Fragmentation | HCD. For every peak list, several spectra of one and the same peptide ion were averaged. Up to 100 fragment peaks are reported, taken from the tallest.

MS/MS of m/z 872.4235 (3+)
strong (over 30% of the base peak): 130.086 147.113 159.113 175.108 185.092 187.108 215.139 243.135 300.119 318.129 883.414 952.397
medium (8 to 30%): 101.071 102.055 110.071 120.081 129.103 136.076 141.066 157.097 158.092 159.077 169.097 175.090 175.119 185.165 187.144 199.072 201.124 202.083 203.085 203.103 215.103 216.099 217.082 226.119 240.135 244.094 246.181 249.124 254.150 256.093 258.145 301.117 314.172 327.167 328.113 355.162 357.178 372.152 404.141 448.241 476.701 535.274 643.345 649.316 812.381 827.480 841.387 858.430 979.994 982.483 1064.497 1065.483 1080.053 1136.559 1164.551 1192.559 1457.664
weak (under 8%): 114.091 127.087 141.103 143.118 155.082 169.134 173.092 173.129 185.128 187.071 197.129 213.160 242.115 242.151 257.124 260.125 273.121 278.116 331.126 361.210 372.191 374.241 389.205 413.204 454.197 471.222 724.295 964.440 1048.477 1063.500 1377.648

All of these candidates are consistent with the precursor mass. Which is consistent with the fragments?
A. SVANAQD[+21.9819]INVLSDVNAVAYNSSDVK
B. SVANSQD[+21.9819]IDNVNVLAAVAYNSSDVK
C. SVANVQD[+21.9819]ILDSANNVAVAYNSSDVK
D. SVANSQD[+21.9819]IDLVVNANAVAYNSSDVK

D, peptide SVANSQD[+21.9819]IDLVVNANAVAYNSSDVK.

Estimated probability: 99%
Fragment annotation: 159.113 [a2] | 187.108 [b2] | 130.086 [y1-NH3] | 883.414 [y8] | 952.397 [b9] | 147.113 [y1] | 136.076 [Y immonium] | 129.103 [y1-H2O] | 246.181 [y2] | 1065.483 [b10] | 649.316 [y6] | 812.381 [y7] | 258.145 [b3] | 535.274 [y5] | 1164.551 [b11] | 982.483 [y9] | 240.135 [b3-H2O] | 101.071 [Q immonium] | 448.241 [y4] | 355.162 [b4-NH3] | 404.141 [int. NSSD] | 169.097 [b2-H2O] | 1136.559 [a11] | 361.210 [y3] | 273.121 [int. ANS] | 372.191 [b4] | 242.151 [int. AVA] | 1377.648 [b13] | 724.295 [b7] | 257.124 [int. ANA]